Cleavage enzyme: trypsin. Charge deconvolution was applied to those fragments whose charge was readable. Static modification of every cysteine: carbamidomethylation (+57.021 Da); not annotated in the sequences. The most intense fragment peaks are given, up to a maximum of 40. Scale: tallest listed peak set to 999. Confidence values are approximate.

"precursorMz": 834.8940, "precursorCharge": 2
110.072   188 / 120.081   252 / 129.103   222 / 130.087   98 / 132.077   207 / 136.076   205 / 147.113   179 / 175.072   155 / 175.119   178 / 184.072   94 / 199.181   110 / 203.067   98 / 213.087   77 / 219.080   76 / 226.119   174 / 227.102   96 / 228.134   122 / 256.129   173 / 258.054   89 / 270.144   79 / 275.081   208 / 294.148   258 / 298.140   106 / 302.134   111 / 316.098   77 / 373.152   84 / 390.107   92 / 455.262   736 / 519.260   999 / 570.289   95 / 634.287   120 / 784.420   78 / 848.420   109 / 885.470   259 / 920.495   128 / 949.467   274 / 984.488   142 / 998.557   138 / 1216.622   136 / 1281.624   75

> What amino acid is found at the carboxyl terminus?
Lysine, K.

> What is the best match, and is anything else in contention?
SSVDSMITTLDPQM[+15.9949]K
Confidence in the match: 99%

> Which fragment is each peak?
y1-H2O 129.10, y1-NH3 130.09, y1 147.11, b2 175.07, b3-H2O 256.13, y2 294.15, internal-SVD 302.13, internal-PQM[+15.9949] 373.15, y4-CH4SO 455.26, y4 519.26, y5-CH4SO 570.29, y5 634.29, y7-CH4SO 784.42, y7 848.42, y8-CH4SO 885.47, y8 949.47, y9-CH4SO 998.56, y11-CH4SO 1216.62

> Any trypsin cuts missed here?
Missed cleavages: none.

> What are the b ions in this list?
b2.

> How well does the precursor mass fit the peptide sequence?
Taking 834.8946 as the calculated m/z, the error equals -0.7 ppm.